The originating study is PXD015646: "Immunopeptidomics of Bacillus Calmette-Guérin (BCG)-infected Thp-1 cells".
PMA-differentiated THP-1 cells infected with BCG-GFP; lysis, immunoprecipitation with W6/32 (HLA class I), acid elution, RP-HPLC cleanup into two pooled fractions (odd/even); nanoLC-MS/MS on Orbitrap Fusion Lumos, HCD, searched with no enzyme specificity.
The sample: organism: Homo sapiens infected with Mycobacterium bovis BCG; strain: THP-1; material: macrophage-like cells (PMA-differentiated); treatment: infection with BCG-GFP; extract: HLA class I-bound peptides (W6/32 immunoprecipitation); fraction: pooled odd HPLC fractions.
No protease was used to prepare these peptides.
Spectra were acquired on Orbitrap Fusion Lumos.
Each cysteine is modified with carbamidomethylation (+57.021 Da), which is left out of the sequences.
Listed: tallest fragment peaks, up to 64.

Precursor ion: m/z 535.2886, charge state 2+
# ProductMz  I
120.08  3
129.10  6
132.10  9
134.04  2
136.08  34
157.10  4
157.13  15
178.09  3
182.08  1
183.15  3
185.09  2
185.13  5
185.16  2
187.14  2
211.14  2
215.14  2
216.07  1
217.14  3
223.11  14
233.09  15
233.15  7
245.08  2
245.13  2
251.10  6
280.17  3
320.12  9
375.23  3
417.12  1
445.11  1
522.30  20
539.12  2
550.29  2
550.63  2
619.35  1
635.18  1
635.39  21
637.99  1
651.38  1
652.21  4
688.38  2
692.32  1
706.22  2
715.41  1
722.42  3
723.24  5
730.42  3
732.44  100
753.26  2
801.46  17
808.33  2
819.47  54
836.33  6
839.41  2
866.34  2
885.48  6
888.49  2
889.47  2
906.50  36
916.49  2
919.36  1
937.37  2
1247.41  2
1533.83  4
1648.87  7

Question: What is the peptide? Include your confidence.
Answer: YSSPLFRSL (prob. 99%)

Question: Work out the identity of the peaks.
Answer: 132.10 = y1+ +L, 375.23 = y3+ +RS, 522.30 = y4+ +F, 635.39 = y5+ +L, 732.44 = y6+ +P, 819.47 = y7+ +S, 906.50 = y8+ +S, 251.10 = b2+ +YS, 715.41 = y6-NH3+, 801.46 = y7-H2O+, 888.49 = y8-H2O+, 889.47 = y8-NH3+, 233.09 = b2-H2O+, 320.12 = b3-H2O+, 223.11 = a2+, 157.10 = int(SP-CO), 183.15 = int(PL-CO), 185.09 = int(SP), 211.14 = int(PL), 120.08 = immonium F, 136.08 = immonium Y

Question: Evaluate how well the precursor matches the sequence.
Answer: Theory gives m/z 535.2875; the error is then +2.1 ppm.